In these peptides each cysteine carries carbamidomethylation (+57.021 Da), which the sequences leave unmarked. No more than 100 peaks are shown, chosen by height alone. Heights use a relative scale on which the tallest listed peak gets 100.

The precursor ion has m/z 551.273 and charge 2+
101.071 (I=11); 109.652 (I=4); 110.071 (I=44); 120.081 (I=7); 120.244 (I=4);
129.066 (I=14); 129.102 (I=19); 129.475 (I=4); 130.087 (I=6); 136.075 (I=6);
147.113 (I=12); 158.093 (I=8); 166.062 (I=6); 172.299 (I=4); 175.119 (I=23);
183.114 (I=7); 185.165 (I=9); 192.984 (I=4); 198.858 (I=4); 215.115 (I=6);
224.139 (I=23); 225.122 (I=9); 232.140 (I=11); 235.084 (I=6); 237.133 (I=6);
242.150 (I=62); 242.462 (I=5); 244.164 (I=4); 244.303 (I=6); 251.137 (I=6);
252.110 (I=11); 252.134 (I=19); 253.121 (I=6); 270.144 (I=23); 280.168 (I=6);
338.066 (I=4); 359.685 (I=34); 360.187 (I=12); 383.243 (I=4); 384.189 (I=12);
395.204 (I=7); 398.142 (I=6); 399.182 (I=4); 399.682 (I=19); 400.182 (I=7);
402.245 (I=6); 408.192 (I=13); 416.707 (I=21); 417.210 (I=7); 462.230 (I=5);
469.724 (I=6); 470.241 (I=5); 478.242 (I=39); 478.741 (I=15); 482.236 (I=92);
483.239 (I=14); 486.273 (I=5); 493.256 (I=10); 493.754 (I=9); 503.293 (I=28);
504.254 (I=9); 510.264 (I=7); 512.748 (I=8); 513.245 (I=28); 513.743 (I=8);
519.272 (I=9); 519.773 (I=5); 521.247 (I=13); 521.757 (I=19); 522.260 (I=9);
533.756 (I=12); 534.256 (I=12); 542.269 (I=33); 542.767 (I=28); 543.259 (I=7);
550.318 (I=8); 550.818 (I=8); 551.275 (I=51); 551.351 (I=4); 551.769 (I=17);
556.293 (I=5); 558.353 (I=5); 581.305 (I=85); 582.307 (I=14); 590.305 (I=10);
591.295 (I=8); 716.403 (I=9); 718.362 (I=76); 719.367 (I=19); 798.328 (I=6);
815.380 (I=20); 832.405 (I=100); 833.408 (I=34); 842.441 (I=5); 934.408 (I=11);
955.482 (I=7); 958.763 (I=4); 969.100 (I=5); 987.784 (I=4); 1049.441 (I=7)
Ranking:
#1 [Acetyl]-NLNHVSYGR (near certain)
Modifications: acetylation on the N-terminus
Formula: C47H72N16O15
Monoisotopic mass: 1100.5363 Da
Precursor neutral mass: 1100.531 Da
Residues the ladder does not order: N1-L2
Annotation:
ion	m/z
imm. H	110.07
a1	129.07
imm. Y	136.08
y1-NH3	158.09
y1	175.12
y2-NH3	215.12
y2	232.14
internal HV	237.13
a2	242.15
internal NH	252.11
b2-H2O	252.13
b2-NH3	253.12
b2	270.14
y6++	359.69
y6++ isotope	360.19
b3	384.19
y3	395.20
y7-NH3++	408.19
y7++	416.71
y7++ isotope	417.21
y4	482.24
y4 isotope	483.24
b4	521.25
precursor-H2O++	542.27
precursor-H2O++ isotope	542.77
precursor++	551.28
y5	581.31
y5 isotope	582.31
y6	718.36
y6 isotope	719.37
y7-NH3	815.38
y7	832.41
y7 isotope	833.41

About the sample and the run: Sample source (organism): Homo sapiens. Proteins were cut into peptides with trypsin. Fragmentation = HCD.